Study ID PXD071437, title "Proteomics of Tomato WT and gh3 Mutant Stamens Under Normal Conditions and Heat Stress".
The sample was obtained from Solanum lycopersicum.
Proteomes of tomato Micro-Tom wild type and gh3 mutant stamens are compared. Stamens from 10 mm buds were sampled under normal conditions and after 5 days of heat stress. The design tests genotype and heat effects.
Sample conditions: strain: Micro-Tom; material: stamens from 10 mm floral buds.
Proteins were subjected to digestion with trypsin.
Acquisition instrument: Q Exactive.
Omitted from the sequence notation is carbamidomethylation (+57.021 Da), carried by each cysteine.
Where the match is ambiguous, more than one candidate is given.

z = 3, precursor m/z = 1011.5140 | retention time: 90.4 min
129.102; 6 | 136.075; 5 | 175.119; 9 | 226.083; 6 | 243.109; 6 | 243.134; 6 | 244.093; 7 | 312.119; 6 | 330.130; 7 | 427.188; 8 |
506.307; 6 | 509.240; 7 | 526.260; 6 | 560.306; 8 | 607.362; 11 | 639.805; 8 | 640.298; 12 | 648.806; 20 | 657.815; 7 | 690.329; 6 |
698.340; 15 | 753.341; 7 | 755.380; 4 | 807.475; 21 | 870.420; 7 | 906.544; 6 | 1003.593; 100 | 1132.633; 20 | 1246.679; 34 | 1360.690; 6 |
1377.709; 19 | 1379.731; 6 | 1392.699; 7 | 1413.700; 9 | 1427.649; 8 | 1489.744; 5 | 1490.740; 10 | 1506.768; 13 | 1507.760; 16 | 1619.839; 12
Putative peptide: QNTTVDKPEEATVIEMNEPVSLTFALR [0.99]
Modifications: none; Calculated monoisotopic mass: 3031.5172 Da; Precursor error: +1.0 ppm; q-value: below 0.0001; Source protein: DNA sliding clamp PCNA (pcna, Q8H0Q1); Neutral mass: 3031.520 Da; Order not fixed by the main ion series: Q1-N2, T3-T12, S21-L22, F24-L26
Fragment matches:
129.102; 6 = ? | 136.075; 5 = ? | 175.119; 9 = y1 | 226.083; 6 = b2-NH3 | 243.109; 6 = b2 | 243.134; 6 = int. IE | 244.093; 7 = int. NE | 312.119; 6 = int. EEA-H2O | 330.130; 7 = int. EEA | 427.188; 8 = b4-H2O |
506.307; 6 = y4 | 509.240; 7 = ? | 526.260; 6 = b5-H2O | 560.306; 8 = ? | 607.362; 11 = y5 | 639.805; 8 = ? | 640.298; 12 = ? | 648.806; 20 = b12-H2O++ | 657.815; 7 = b12++ | 690.329; 6 = ? |
698.340; 15 = b13-H2O++ | 753.341; 7 = ? | 755.380; 4 = b14-NH3++ | 807.475; 21 = y7 | 870.420; 7 = ? | 906.544; 6 = y8 | 1003.593; 100 = y9 | 1132.633; 20 = y10 | 1246.679; 34 = y11 | 1360.690; 6 = y12-NH3 |
1377.709; 19 = y12 | 1379.731; 6 = ? | 1392.699; 7 = ? | 1413.700; 9 = b13 | 1427.649; 8 = ? | 1489.744; 5 = y13-NH3 | 1490.740; 10 = y13-NH3 13C | 1506.768; 13 = y13 | 1507.760; 16 = y13 13C | 1619.839; 12 = y14